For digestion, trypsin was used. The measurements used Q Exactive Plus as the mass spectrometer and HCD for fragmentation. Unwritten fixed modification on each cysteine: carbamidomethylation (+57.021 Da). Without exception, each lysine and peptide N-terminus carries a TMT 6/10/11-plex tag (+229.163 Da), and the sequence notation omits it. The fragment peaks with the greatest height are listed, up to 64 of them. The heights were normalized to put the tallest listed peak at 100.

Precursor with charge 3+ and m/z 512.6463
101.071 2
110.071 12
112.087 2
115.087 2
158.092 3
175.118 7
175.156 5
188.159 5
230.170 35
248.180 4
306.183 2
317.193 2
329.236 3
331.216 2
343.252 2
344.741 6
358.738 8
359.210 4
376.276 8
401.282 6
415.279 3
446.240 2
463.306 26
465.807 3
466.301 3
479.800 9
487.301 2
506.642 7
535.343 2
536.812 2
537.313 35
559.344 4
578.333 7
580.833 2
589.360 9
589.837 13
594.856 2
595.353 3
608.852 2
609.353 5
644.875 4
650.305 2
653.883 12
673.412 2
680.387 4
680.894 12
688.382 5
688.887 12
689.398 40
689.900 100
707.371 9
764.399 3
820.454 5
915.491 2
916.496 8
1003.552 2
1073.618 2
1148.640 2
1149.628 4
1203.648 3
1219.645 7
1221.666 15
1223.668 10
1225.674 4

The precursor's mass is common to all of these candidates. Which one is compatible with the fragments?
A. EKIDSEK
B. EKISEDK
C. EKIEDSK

Candidate C. The number of matched b and y ions is 8 for A, 8 for B and 13 for C.

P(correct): 99%
Annotation: [(376.276, "y1"), (463.306, "y2"), (578.333, "y3"), (707.371, "y4"), (820.454, "y5"), (589.360, "y6++"), (359.210, "b1"), (358.738, "b2++"), (415.279, "b3++"), (479.800, "b4++"), (1073.618, "b5"), (537.313, "b5++"), (580.833, "b6++"), (331.216, "a1"), (506.642, "p-H2O+++"), (230.170, "intact tag")]